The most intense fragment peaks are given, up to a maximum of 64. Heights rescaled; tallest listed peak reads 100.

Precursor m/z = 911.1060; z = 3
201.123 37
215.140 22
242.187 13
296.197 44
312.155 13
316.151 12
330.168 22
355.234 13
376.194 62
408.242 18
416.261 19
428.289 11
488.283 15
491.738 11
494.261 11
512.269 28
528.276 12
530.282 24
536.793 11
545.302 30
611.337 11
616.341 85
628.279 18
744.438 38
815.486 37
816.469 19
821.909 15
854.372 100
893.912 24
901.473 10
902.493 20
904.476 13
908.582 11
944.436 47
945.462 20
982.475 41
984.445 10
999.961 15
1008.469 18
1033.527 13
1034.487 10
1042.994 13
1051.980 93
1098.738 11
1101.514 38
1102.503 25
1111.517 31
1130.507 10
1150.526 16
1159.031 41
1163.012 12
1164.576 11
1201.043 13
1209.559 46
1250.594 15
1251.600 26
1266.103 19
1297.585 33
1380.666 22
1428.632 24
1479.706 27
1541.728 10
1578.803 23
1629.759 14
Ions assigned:
m/z 854.372: y8
m/z 1051.980: y19++
m/z 376.194: y4
m/z 944.436: y17++
m/z 1209.559: y22++
m/z 296.197: b3-H2O
m/z 982.475: y9
m/z 1159.031: y21++
m/z 1101.514: y20++
m/z 201.123: b2
m/z 1297.585: y11
m/z 1111.517: y10
m/z 512.269: b5-H2O
m/z 1428.632: y12
m/z 893.912: y16++
m/z 530.282: b5
m/z 215.140: int TL
m/z 330.168: int LTD
m/z 1266.103: y23++
m/z 1008.469: y18++
m/z 628.279: y6
m/z 1150.526: y21-NH3++
m/z 999.961: y18-NH3++
m/z 1201.043: y22-NH3++
m/z 312.155: int LTD-H2O
m/z 316.151: int TDV
m/z 611.337: b6-H2O
m/z 491.738: y9++
m/z 1541.728: y13
Potential peptides:
1) VTLTDVSQTSASLMWEKPEHDGGSR - near certain, 99%
Elemental formula: C115H183N33O42S
Explained intensity: 58%
Backbone bonds with an ion: 16 of 24
Protein's organism: Mus musculus
Measured neutral mass: 2730.296 Da

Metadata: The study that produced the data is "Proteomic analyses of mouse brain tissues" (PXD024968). The sample was prepared from Mus musculus. Proteins were digested with trypsin. Recorded with HCD fragmentation (instrument: Q Exactive HF).